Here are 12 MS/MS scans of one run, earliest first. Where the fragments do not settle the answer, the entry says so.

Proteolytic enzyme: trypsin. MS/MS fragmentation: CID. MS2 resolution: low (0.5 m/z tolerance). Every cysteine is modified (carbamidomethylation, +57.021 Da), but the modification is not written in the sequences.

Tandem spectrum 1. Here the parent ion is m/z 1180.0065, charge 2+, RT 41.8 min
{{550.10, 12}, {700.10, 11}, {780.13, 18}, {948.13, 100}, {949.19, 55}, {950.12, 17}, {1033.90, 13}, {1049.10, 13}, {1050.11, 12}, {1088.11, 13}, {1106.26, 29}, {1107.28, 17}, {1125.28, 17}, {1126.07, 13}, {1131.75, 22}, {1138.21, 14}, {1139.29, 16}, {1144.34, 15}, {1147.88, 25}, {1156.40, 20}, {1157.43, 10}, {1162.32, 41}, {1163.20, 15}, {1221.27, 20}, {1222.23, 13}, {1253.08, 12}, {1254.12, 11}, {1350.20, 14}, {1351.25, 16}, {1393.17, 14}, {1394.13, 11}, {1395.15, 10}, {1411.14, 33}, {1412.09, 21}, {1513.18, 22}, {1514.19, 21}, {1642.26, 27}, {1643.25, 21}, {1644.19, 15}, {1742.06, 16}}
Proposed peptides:
1. M(ox)LNDGAVEYEDGTPATESQMGK, high, 99%
Intensity explained: 62%; Backbone bonds with an ion: 9 of 21; Residues the ladder does not order: M1-V7, P14-A15, T16-E17, S18-K22
Annotated peaks:
- y5, 550.10
- b7-NH3, 700.10
- y7, 780.13
- y9, 948.13
- y9 iso1, 949.19
- y10, 1049.10
- y11, 1106.26
- y11 iso1, 1107.28
- b10, 1138.21
- y12, 1221.27
- y12 iso1, 1222.23
- b11, 1253.08
- b11 iso1, 1254.12
- y13, 1350.20
- b13-H2O, 1393.17
- b13-H2O iso1, 1394.13
- b13, 1411.14
- b13 iso1, 1412.09
- y14, 1513.18
- y14 iso1, 1514.19
- y15, 1642.26
- y15 iso1, 1643.25

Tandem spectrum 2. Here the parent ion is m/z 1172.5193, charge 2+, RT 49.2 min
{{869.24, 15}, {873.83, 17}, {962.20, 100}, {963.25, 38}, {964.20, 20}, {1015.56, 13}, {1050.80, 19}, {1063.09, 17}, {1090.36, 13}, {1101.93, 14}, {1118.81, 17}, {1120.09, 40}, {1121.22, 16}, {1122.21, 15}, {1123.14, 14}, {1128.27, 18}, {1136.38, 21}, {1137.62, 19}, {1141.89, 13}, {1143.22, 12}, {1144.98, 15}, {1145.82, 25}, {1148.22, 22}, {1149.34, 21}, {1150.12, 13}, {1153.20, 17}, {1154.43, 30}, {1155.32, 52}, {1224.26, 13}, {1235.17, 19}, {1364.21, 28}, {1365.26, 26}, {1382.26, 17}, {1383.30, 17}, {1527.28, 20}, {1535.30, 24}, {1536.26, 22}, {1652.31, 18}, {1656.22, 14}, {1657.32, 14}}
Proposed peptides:
1. MLSDGAIEYEDGTPATESQMAK, fairly high, 90%
Intensity explained: 40%; Backbone bonds with an ion: 6 of 21; Residues the ladder does not order: M1-E8, P14-K22
Annotated peaks:
- y9, 962.20
- y9 iso1, 963.25
- y10, 1063.09
- y11, 1120.09
- y11 iso1, 1121.22
- b11, 1224.26
- y12, 1235.17
- y13, 1364.21
- y13 iso1, 1365.26
- b13, 1382.26
- b13 iso1, 1383.30
- y14, 1527.28

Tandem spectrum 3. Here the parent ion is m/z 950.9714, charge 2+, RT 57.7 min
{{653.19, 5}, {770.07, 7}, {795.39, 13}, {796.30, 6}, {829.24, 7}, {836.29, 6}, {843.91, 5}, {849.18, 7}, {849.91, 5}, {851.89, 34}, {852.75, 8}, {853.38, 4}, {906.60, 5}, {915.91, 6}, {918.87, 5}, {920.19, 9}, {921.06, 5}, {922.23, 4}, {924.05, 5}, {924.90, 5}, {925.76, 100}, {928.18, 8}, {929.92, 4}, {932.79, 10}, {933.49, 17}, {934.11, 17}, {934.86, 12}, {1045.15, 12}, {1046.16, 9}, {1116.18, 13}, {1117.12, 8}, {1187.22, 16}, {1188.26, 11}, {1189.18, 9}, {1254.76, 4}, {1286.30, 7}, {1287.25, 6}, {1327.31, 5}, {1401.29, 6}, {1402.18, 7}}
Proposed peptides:
1. VVIGMDVAASEFYKEDK, high, 99%
Intensity explained: 33%; Backbone bonds with an ion: 8 of 16; Residues the ladder does not order: G4-M5, S10-E11, F12-K17
Annotated peaks:
- y14 2+, 795.39
- y6, 829.24
- y15 2+, 851.89
- y8, 1045.15
- y8 iso1, 1046.16
- y9, 1116.18
- y9 iso1, 1117.12
- y10, 1187.22
- y10 iso1, 1188.26
- y11, 1286.30
- y11 iso1, 1287.25
- y12, 1401.29

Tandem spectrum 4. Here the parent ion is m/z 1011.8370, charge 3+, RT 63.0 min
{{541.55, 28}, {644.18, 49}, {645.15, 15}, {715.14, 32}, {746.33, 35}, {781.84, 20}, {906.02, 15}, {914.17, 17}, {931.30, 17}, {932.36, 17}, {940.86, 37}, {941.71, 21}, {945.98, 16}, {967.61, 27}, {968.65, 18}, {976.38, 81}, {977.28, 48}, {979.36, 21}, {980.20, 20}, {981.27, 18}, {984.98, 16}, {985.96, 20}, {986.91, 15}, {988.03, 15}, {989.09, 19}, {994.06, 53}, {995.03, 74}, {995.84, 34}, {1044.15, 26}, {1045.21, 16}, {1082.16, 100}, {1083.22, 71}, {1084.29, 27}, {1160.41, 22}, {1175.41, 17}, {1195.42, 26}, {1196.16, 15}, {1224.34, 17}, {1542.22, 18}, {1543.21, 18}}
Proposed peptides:
1. NVEDLIM(ox)NVGAGGGGAAPVAAAPAGAAAPAAEEK, fairly high, 90%
Intensity explained: 60%; Backbone bonds with an ion: 11 of 33; Residues the ladder does not order: N1-I6, M7-V9, G10-A11, G12-A16, P18-A20, P23-A24, G25-A27, P29-K34
Annotated peaks:
- y12 2+, 541.55
- y6, 644.18
- y6 iso1, 645.15
- y7, 715.14
- y17 2+, 746.33
- y18 2+, 781.84
- y10, 914.17
- y23 2+, 931.30
- b21 2+, 940.86
- b22 2+, 976.38
- y25 2+, 995.03
- b9, 1044.15
- b9 iso1, 1045.21
- y12, 1082.16
- y12 iso1, 1083.22
- b27 2+, 1160.41
- y28 2+, 1175.41
- b28 2+, 1195.42
- y14, 1224.34

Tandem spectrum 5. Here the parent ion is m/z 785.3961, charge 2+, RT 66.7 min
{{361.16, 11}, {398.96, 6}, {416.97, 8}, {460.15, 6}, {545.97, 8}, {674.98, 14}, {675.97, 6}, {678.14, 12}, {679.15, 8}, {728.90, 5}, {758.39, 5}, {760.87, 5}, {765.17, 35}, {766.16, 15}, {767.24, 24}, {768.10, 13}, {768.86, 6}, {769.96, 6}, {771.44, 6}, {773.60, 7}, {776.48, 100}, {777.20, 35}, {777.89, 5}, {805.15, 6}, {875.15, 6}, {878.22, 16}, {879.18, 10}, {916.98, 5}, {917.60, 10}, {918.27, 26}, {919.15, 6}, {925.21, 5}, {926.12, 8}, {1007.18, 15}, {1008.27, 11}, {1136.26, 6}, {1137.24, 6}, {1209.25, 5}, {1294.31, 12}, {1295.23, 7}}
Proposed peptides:
1. QFSAEEISSMVLTK, high, 99%
Intensity explained: 61%; Backbone bonds with an ion: 8 of 13; Residues the ladder does not order: Q1-F2, S3-A4, S9-M10, L12-K14
Annotated peaks:
- y3, 361.16
- b4-NH3, 416.97
- y4, 460.15
- b5-NH3, 545.97
- b6-NH3, 674.98
- b6-NH3 iso1, 675.97
- y6, 678.14
- y7, 765.17
- y7 iso1, 766.16
- precursor-H2O 2+, 776.48
- b7, 805.15
- b8-NH3, 875.15
- y8, 878.22
- y8 iso1, 879.18
- y9, 1007.18
- y9 iso1, 1008.27
- y10, 1136.26
- b11, 1209.25
- y12, 1294.31
- y12 iso1, 1295.23

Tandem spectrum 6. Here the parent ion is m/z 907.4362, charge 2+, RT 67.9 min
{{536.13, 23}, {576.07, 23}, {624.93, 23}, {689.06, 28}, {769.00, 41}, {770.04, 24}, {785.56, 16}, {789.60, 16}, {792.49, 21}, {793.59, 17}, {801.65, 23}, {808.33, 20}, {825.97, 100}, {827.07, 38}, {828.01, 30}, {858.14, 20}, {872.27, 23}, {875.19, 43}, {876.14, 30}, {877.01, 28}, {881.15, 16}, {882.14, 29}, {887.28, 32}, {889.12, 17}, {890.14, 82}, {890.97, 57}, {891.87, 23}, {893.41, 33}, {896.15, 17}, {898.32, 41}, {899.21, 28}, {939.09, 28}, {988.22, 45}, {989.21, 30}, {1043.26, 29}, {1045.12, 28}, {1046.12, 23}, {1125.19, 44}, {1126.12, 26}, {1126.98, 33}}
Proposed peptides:
1. VIAEYIWIGGSGM(ox)DMR, low, 55%
2. VIAEYIWIGGSGMDM(ox)R, low, 40%
The doubt is over which residue is modified.
Annotated peaks under the best match:
- b5, 576.07
- y5, 624.93
- b6, 689.06
- y7, 769.00
- y7 iso1, 770.04
- y8, 825.97
- y8 iso1, 827.07
- y15 2+ or b7-NH3, 858.14
- b7, 875.19
- b7 iso1, 876.14
- precursor-H2O 2+, 898.32
- y9, 939.09
- b8, 988.22
- b8 iso1, 989.21
- y10, 1125.19
- y10 iso1, 1126.12

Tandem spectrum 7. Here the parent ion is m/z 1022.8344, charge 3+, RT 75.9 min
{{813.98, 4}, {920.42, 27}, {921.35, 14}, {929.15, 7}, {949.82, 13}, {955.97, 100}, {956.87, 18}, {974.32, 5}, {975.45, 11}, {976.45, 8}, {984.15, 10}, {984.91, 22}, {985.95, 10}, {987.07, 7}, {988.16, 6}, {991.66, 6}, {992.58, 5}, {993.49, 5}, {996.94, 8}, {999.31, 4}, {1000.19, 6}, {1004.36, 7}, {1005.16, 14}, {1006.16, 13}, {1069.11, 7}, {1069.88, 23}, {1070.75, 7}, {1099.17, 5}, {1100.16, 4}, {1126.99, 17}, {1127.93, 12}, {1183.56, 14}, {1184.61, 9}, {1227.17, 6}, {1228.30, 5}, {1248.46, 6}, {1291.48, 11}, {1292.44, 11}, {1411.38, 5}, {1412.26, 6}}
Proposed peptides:
1. SNPWSELDGLQPETTIINEHLGNINM(ox)K, fairly high, 90%
Intensity explained: 48%; Backbone bonds with an ion: 8 of 26; Residues the ladder does not order: S1-N2, P3-W4, G9-L10, P12-K27
Annotated peaks:
- y16 2+, 920.42
- y25 3+, 955.97
- y17-H2O 2+, 975.45
- y17 2+, 984.91
- y19 2+, 1069.88
- y20 2+, 1126.99
- y21 2+, 1183.56
- y22 2+, 1248.46
- y23 2+, 1291.48

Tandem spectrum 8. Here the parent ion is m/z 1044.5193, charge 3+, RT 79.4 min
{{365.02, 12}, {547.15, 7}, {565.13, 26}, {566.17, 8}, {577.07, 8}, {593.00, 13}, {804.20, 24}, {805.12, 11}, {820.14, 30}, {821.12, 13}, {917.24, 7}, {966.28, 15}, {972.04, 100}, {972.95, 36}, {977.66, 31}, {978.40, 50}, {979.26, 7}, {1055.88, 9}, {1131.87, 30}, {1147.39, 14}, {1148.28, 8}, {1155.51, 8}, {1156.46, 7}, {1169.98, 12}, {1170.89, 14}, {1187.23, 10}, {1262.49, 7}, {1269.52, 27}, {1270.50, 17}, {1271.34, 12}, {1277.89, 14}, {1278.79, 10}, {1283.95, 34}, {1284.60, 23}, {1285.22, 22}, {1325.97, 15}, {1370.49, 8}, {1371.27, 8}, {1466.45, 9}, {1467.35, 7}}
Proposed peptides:
1. TVPPAVPGIM(ox)FLSGGQSEEEATLNLNAMNK, low, 55%
2. something unlisted, low, 45%
Annotated peaks:
- b6-H2O, 547.15
- b6, 565.13
- b6 iso1, 566.17
- y5, 577.07
- y7, 804.20
- y7 iso1, 805.12
- y8, 917.24
- b23-H2O 2+, 1155.51
- y24 2+, 1283.95
- b27 2+, 1370.49
- y28 2+, 1466.45

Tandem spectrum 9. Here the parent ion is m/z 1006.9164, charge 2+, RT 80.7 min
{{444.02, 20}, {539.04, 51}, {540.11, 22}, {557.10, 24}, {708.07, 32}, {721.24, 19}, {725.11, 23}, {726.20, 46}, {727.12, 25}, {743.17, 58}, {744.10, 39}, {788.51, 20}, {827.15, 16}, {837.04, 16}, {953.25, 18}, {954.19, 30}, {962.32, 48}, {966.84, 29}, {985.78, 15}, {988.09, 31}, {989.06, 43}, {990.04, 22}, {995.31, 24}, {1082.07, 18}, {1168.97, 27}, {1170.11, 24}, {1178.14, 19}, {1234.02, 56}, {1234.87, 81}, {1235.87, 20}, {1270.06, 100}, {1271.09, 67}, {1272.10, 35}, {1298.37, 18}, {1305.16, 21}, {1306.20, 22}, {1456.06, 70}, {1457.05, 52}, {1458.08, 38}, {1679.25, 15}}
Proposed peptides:
1. DNLTLWTSDMQDQMDEA, fairly high, 90%
Intensity explained: 53%; Backbone bonds with an ion: 7 of 16; Residues the ladder does not order: D1-T4, D9-Q11, D12-M14, D15-A17
Annotated peaks:
- b4, 444.02
- b5-H2O, 539.04
- b5, 557.10
- y6, 708.07
- b6-H2O, 725.11
- b6-NH3, 726.20
- b6-NH3 iso1, 727.12
- b6, 743.17
- b7-NH3, 827.15
- y9, 1082.07
- y10, 1168.97
- y10 iso1, 1170.11
- y11, 1270.06
- y11 iso1, 1271.09
- b11, 1305.16
- b11 iso1, 1306.20
- y12, 1456.06
- y12 iso1, 1457.05
- b14, 1679.25

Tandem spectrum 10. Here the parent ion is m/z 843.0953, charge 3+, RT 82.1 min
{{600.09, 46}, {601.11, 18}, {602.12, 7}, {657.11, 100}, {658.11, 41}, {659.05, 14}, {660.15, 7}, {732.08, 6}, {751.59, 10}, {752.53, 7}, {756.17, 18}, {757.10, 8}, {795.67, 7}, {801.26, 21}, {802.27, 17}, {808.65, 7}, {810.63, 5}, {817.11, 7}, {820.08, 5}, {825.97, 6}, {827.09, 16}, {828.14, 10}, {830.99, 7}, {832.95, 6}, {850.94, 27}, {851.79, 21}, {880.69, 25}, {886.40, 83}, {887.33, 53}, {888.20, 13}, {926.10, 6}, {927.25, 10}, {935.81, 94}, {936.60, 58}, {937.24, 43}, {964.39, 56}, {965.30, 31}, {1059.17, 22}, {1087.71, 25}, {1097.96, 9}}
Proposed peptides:
1. APSMPFTPGMEAVGEVVAVGPGLTGR, fairly high, 90%
Intensity explained: 58%; Backbone bonds with an ion: 7 of 25; Residues the ladder does not order: A1-T7, P8-E15, P21-L23, T24-R26
Annotated peaks:
- y6, 600.09
- y6 iso1, 601.11
- y7, 657.11
- y7 iso1, 658.11
- b7, 732.08
- b15 2+, 751.59
- y8, 756.17
- y8 iso1, 757.10
- b16 2+ or a8, 801.26
- y9, 827.09
- y9 iso1, 828.14
- b17 2+, 850.94
- b18 2+ or b9, 886.40
- b19 2+, 935.81
- b20 2+, 964.39
- b23 2+, 1097.96

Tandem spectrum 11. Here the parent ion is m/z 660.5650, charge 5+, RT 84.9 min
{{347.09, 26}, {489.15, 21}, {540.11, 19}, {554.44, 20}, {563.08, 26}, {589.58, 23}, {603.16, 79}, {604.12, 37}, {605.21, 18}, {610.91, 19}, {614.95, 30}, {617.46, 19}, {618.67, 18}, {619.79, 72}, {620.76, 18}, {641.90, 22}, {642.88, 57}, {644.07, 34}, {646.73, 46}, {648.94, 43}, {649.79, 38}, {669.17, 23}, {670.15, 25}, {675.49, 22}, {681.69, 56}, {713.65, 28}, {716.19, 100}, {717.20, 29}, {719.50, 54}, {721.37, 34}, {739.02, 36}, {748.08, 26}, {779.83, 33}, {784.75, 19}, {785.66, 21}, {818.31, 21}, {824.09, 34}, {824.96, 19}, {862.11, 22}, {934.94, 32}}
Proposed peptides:
1. ELAAKPDVDGFLVGGASLKPEFIDIINAATVK, fairly high, 90%
Intensity explained: 39%; Backbone bonds with an ion: 9 of 31; Residues the ladder does not order: E1-F11, V13-G15, A16-K19, P20-F22, I23-I25, T30-K32
Annotated peaks:
- y3, 347.09
- y5, 489.15
- y6, 603.16
- y6 iso1, 604.12
- y17 3+, 610.91
- y20 3+, 681.69
- y7, 716.19
- y7 iso1, 717.20
- y21 3+, 719.50
- b22 3+, 748.08
- b8 or b24 3+, 824.09
- b19 2+, 934.94

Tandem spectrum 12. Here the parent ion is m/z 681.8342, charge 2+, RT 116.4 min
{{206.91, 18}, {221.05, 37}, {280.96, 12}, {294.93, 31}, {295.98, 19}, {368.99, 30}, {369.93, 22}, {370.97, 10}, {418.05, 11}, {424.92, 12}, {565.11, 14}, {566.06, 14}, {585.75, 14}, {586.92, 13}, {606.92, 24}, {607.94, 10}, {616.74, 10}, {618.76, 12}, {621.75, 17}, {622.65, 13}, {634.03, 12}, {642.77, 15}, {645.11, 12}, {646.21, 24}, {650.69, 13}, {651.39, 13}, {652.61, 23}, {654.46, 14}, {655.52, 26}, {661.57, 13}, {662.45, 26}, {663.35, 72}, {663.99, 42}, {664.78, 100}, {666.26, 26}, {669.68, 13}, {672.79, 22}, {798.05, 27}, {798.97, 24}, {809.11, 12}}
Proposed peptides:
1. (pyro)-QELAEMIFQSAL, fairly high, 90%
Intensity explained: 5%; Backbone bonds with an ion: 2 of 11; Residues the ladder does not order: Q1-I7, Q9-L12
Annotated peaks:
- y4, 418.05
- y5, 565.11
- precursor-H2O 2+, 672.79